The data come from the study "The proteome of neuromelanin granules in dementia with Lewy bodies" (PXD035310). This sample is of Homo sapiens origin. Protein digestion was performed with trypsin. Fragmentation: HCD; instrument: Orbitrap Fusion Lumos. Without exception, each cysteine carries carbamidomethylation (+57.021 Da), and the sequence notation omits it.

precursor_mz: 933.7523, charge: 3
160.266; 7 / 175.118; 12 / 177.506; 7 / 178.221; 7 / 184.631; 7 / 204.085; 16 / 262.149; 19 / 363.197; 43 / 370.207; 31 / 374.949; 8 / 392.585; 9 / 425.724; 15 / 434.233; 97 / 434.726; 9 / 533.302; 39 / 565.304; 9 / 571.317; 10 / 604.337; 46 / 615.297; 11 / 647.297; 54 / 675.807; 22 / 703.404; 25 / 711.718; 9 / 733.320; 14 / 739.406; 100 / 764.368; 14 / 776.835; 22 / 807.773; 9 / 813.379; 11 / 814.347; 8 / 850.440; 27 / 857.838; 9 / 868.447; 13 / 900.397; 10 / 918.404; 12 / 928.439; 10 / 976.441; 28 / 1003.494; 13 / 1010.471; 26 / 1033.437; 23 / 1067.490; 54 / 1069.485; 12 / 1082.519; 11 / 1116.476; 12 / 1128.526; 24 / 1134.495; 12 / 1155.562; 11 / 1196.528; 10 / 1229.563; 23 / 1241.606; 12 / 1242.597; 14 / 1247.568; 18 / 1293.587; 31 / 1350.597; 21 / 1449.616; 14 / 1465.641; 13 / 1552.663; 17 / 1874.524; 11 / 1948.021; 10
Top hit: GAGAASSTDSLDTLSN[Deamidated]GPEGCM[Oxidation]VAVATSR
Certainty: 99%
Close rivals: none found
Modifications: deamidation on N16 and oxidation on M22
Chemical formula: C110H183N33O48S2
Calculated monoisotopic mass: 2798.2335 Da
Matched intensity: 63%
Cleavages seen: 18 of 28
Ion assignments: 175.118 -> y1, 262.149 -> y2, 363.197 -> y3, 434.233 -> y4, 533.302 -> y5, 604.337 -> y6, 703.404 -> y7, 850.440 -> y8, 425.724 -> y8^2+, 1010.471 -> y9, 1067.490 -> y10, 1196.528 -> y11, 1293.587 -> y12, 647.297 -> y12^2+, 1350.597 -> y13, 675.807 -> y13^2+, 1465.641 -> y14, 733.320 -> y14^2+, 1552.663 -> y15, 776.835 -> y15^2+, 918.404 -> b11, 1033.437 -> b12, 1134.495 -> b13, 1247.568 -> b14, 1449.616 -> b16, 1003.494 -> y10-CH4SO, 615.297 -> y12-CH4SO^2+, 900.397 -> b11-H2O, 1116.476 -> b13-H2O, 1229.563 -> b14-H2O